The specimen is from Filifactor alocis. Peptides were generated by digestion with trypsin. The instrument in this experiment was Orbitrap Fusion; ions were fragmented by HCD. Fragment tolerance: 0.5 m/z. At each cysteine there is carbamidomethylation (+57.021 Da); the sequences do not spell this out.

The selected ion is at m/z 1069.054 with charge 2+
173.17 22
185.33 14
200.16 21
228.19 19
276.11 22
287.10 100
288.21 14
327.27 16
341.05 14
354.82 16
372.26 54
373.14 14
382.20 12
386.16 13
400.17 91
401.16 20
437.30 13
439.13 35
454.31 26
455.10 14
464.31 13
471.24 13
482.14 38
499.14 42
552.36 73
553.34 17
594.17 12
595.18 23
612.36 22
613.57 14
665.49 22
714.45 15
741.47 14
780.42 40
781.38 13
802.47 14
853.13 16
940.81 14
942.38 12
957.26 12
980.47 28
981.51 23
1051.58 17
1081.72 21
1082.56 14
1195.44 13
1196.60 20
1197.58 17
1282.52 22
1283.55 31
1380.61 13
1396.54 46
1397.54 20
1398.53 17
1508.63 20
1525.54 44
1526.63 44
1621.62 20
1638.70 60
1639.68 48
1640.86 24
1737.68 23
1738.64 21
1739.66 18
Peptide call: TANIVLENSNTSIDILYEK [high, 99%]
Calculated mass: 2136.0950 Da; Matched intensity: 69%; Bond coverage: 15 of 18; Protein's organism: Filifactor alocis; Precursor neutral mass: 2136.093 Da; Order not shown by the fragments: T1-A2, S12-I13, E18-K19
Assignments:
173.17 22 b2
185.33 14 n/a
200.16 21 n/a
228.19 19 n/a
276.11 22 y2
287.10 100 b3
288.21 14 n/a
327.27 16 n/a
341.05 14 n/a
354.82 16 n/a
372.26 54 a4
373.14 14 n/a
382.20 12 b4-H2O
386.16 13 n/a
400.17 91 b4
401.16 20 b4 iso1
437.30 13 n/a
439.13 35 y3
454.31 26 n/a
455.10 14 n/a
464.31 13 n/a
471.24 13 a5
482.14 38 b5-NH3
499.14 42 b5
552.36 73 y4
553.34 17 y4 iso1
594.17 12 b6-H2O
595.18 23 b6-NH3
612.36 22 b6
613.57 14 n/a
665.49 22 y5
714.45 15 n/a
741.47 14 b7
780.42 40 y6
781.38 13 y6 iso1
802.47 14 n/a
853.13 16 n/a
940.81 14 n/a
942.38 12 b9
957.26 12 n/a
980.47 28 y8
981.51 23 n/a
1051.58 17 n/a
1081.72 21 y9
1082.56 14 y9 iso1
1195.44 13 y10
1196.60 20 n/a
1197.58 17 n/a
1282.52 22 y11
1283.55 31 n/a
1380.61 13 n/a
1396.54 46 y12
1397.54 20 y12 iso1
1398.53 17 n/a
1508.63 20 y13-NH3
1525.54 44 y13
1526.63 44 y13 iso1
1621.62 20 n/a
1638.70 60 y14
1639.68 48 y14 iso1
1640.86 24 n/a
1737.68 23 y15
1738.64 21 y15 iso1
1739.66 18 n/a